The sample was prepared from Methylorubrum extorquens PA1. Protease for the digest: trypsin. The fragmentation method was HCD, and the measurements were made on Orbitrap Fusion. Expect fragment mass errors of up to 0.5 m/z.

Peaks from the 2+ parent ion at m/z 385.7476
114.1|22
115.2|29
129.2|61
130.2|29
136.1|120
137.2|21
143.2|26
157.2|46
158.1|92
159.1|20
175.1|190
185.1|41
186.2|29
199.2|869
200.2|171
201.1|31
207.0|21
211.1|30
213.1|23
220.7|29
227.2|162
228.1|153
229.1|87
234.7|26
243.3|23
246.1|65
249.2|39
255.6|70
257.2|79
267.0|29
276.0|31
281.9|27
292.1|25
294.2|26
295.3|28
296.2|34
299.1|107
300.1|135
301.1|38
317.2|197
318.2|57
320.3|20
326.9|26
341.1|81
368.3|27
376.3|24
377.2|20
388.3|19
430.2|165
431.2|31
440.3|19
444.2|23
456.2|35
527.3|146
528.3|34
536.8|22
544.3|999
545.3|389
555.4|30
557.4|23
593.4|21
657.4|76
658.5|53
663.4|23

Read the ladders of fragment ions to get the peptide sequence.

From precursor m/z 385.7476 and charge 2+, the neutral mass comes to 769.481 Da.

y series (read from the C-terminus; start 19.018, water plus a proton):
y1 175.1: +156.1 = R
y2 246.1: +71.0 = A
y3 317.2: +71.1 = A
y4 430.2: +113.0 = L/I
y5 544.3: +114.1 = N
y6 657.4: +113.1 = L/I
Last y -> MH+ (whole peptide): 113.1 = L/I

Starting from a proton (1.007), the b series reads from the N-terminus:
b2 227.2: +226.2 = possibly E + P, or L/I + L/I
b3 341.1: +113.9 = N

Peptide match LINIAAR; calc. mass 769.481 Da. The steps do not tell L from I, so the letters chosen there are not shown by the ladders.

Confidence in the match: 0.99
Fragment ions:
mz,ion
175.1,y(1)
246.1,y(2)
317.2,y(3)
430.2,y(4)
544.3,y(5)
657.4,y(6)
227.2,b(2)
341.1,b(3)
158.1,y(1)-NH3
299.1,y(3)-H2O
300.1,y(3)-NH3
527.3,y(5)-NH3
199.2,a(2)
431.2,y(4)+i
528.3,y(5)-NH3+i
545.3,y(5)+i